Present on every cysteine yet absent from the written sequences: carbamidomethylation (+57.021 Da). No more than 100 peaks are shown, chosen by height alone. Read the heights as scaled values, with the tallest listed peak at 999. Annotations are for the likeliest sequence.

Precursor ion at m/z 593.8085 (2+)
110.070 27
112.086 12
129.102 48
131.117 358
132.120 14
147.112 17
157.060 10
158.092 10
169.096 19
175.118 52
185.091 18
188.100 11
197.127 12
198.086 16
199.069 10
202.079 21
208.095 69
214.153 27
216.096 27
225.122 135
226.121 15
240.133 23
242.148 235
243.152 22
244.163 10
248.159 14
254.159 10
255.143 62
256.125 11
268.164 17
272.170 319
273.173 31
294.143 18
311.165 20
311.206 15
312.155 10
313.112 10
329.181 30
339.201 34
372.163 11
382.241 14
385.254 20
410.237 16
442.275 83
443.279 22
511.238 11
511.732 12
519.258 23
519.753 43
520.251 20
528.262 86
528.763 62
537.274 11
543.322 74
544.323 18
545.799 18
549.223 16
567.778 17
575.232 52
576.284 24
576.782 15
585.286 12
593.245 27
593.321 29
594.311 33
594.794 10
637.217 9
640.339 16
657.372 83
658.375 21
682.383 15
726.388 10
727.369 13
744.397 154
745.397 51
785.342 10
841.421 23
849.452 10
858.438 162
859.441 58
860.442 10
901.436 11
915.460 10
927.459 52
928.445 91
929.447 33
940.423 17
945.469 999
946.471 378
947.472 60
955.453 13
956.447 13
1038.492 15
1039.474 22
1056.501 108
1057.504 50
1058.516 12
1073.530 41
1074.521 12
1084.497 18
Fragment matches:
mz,ion
112.09,immonium R-NH3
158.09,y1-NH3
175.12,y1
188.10,internal QS-CO
198.09,internal QS-H2O
202.08,internal SN
214.15,a2
216.10,internal QS
225.12,b2-NH3
242.15,b2
243.15,b2 isotope
254.16,y2-H2O
255.14,y2-NH3
268.16,internal GIP
272.17,y2
273.17,y2 isotope
312.16,b3-NH3
329.18,b3
385.25,y3
442.28,y4
443.28,y4 isotope
528.26,y10-H2O(2+)
528.76,y10-H2O(2+) isotope
543.32,y5
544.32,y5 isotope
640.34,y6-NH3
726.39,y7-H2O
727.37,y7-NH3
744.40,y7
745.40,y7 isotope
785.34,b8-NH3
858.44,y8
859.44,y8 isotope
860.44,y8 2nd isotope
927.46,y9-H2O
928.45,y9-NH3
929.45,y9-NH3 isotope
945.47,y9
946.47,y9 isotope
947.47,y9 2nd isotope
1056.50,y10-NH3
1057.50,y10-NH3 isotope
1058.52,y10-NH3 2nd isotope
1073.53,y10
Interpretation: LQSNSNTGIPR
Chance of being right: 99%
Runners-up: nothing close
PTMs: none
Elemental formula: C48H83N17O18
Error: -6.5 ppm
Bonds covered: 9 of 10
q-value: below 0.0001
Order taken from the database: S5-N6

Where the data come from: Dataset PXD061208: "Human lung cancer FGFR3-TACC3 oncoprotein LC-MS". Taxonomy: Homo sapiens. Conditions of this sample: strain: A549; material: cell lysate immunoprecipitate; extract: anti-FLAG immunoprecipitation. Protease: trypsin. The instrument in this experiment was Orbitrap Exploris 480; ions were fragmented by HCD.